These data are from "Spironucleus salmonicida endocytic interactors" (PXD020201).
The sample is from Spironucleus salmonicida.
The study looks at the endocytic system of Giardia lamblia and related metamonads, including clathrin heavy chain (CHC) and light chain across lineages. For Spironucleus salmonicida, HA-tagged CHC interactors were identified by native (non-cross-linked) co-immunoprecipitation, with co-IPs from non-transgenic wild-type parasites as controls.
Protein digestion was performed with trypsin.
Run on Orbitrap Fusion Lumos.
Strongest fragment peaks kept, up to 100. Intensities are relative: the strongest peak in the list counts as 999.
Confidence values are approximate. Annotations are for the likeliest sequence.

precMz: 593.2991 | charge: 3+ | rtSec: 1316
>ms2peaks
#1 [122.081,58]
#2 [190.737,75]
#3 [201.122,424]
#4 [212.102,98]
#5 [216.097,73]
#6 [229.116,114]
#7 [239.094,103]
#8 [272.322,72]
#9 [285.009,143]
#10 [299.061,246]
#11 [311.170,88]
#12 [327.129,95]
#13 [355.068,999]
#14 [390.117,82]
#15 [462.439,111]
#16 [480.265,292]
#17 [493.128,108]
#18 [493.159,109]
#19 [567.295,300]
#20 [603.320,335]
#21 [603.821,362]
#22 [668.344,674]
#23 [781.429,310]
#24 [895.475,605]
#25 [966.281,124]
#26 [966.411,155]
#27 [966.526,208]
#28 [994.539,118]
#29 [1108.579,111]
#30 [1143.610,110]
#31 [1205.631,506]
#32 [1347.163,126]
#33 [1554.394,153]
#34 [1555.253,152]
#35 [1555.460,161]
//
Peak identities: 480.27 is y4+ | 567.30 is y5+ +S | 668.34 is y6+ +T | 781.43 is y7+ +L | 895.48 is y8+ +N | 994.54 is y9+ +V | 1108.58 is y10+ +N | 1205.63 is y11+ +P | 603.32 is y11++ | 229.12 is b2+ +DL | 201.12 is a2+ | 212.10 is int. PN | 216.10 is int. NT | 311.17 is int. PNV | 603.82 is y11++ iso1
Possible peptides:
  DLNTEPNVNLTSPHAR (prob. 0.99)
Modifications: none; Elemental formula: C74H120N24O27; Bonds covered: 9 of 15; Protein: Uncharacterized protein (SS50377_11038, V6LVR9); Position in protein: 95-110; Order not fixed by the main ion series: D1-L2, N3-E5, P13-R16